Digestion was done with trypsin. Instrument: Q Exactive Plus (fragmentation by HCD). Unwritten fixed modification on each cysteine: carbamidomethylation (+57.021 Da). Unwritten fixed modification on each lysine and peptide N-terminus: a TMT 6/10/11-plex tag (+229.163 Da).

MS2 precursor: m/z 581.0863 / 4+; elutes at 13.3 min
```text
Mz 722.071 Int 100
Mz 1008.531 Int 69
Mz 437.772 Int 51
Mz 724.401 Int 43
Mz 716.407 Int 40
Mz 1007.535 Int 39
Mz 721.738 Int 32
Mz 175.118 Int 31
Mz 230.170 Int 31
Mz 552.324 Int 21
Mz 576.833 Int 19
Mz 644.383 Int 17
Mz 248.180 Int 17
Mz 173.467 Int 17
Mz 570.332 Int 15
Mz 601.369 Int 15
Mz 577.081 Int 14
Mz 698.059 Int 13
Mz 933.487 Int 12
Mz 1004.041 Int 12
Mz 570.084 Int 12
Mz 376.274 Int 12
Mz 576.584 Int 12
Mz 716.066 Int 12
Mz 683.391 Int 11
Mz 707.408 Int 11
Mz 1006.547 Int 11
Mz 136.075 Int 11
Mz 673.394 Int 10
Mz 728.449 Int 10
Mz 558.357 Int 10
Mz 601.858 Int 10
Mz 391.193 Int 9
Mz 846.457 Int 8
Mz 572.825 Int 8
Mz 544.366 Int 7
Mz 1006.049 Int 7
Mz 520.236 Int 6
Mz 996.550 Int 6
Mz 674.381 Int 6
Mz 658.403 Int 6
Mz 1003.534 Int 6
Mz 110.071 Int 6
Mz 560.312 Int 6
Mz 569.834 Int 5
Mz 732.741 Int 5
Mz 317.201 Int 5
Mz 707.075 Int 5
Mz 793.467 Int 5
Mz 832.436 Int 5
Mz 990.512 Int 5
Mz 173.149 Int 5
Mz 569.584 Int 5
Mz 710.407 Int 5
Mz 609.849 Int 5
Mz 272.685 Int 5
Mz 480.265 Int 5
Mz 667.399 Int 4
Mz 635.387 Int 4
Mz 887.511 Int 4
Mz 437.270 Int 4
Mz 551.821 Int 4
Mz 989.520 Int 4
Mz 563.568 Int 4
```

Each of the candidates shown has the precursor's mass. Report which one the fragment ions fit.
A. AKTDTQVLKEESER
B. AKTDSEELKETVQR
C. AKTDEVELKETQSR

A, i.e. AKTDTQVLKEESER. b and y ions that find a matching peak: 18 for A, 6 for B and 7 for C.

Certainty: 0.99
Peaks accounted for:
m/z 175.118: y1 +R
m/z 391.193: y3 +SE
m/z 520.236: y4 +E
m/z 1006.547: y6 +KE
m/z 560.312: y7 2+ +L
m/z 609.849: y8 2+ +V
m/z 724.401: y10 2+ +TQ
m/z 832.436: y12 2+ +TD
m/z 674.381: y13 3+ +K
m/z 437.772: b4 2+
m/z 552.324: b6 2+ +TQ
m/z 601.858: b7 2+ +V
m/z 658.403: b8 2+ +L
m/z 558.357: b9 3+ +K
m/z 601.369: b10 3+ +E
m/z 644.383: b11 3+ +E
m/z 673.394: b12 3+ +S
m/z 716.407: b13 3+ +E
m/z 989.520: y6-NH3
m/z 576.584: prec-H2O 4+
m/z 576.833: prec-NH3 4+
m/z 230.170: intact tag
m/z 577.081: prec-NH3 4+ iso1